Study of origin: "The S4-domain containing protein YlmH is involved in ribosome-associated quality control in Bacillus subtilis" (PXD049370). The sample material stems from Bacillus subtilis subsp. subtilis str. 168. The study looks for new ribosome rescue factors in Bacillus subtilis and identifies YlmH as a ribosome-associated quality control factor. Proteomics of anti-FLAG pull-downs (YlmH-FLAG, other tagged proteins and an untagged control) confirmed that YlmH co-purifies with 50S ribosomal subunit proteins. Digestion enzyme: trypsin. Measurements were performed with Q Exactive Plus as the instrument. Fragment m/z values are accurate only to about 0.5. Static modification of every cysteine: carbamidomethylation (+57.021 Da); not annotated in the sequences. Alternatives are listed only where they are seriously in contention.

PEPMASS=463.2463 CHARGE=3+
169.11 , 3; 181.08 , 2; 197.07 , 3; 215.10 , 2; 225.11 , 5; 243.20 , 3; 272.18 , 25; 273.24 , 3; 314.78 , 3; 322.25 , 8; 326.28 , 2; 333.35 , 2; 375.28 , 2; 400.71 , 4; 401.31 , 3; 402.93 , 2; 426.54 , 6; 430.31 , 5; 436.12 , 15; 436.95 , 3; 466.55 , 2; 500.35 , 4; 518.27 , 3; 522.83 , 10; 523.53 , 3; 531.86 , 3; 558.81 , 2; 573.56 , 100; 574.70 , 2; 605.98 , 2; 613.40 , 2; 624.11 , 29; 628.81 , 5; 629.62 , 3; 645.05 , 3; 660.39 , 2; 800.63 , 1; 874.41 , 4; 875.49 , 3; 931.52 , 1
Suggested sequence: [Acetyl]-VTTLMGDKVEPR (confidence 0.85)
Monoisotopic mass: 1386.7177 Da
Error: -0.5 ppm
Intensity explained: 71%
Cleavages seen: 8 of 11
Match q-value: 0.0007
Protein: DNA topoisomerase 4 subunit B (parE, Q59192)
Species: Bacillus subtilis
Measured neutral mass: 1386.717 Da
Order not shown by the fragments: G6-K8, P11-R12
Marked peaks:
y2	272.18
y3	401.31
y4	500.35
y7++	400.71
y8	931.52
y9++	522.83
y10++	573.56
y11++	624.11
b2	243.20
b2-H2O	225.11
a2	215.10
b8-H2O++ or b8-NH3++	436.12